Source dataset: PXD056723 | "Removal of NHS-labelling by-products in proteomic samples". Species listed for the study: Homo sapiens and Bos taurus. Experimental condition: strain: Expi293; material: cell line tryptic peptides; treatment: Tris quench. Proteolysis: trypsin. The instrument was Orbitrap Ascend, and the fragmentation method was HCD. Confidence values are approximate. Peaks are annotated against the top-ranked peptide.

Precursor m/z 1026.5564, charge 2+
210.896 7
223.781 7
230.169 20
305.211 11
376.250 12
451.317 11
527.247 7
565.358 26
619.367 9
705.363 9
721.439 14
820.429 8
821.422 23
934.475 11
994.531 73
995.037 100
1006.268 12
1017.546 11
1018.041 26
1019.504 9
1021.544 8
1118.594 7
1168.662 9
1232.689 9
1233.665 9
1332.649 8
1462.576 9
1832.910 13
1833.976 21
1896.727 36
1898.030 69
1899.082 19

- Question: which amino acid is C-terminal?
  It is lysine (K).

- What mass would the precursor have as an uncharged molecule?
  It is 2051.098 Da, since (m/z − 1.00728) × 2 gives that value.

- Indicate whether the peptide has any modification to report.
  Yes (a TMTpro tag on the N-terminus and a TMTpro tag on K14).

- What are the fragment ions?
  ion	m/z
intact tag	305.211
y1	451.317
y3	565.358
b3	619.367
y5	721.439
b5	821.422
parent-H2O 2+	1017.546
parent-NH3 2+	1018.041
b7	1021.544
y8	1118.594

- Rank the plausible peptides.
  [TMTpro]-SLNSDISYFGVGGK[TMTpro], probability 0.99

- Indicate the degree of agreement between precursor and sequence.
  Expected m/z 1026.5665; deviation -9.8 ppm.

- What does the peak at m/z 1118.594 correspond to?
  The peak at m/z 1118.594 comes from y8, that is, the last 8 residues (SYFGVGGK), charge 1+.

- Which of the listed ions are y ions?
  y1, y3, y5 and y8.

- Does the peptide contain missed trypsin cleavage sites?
  There are none.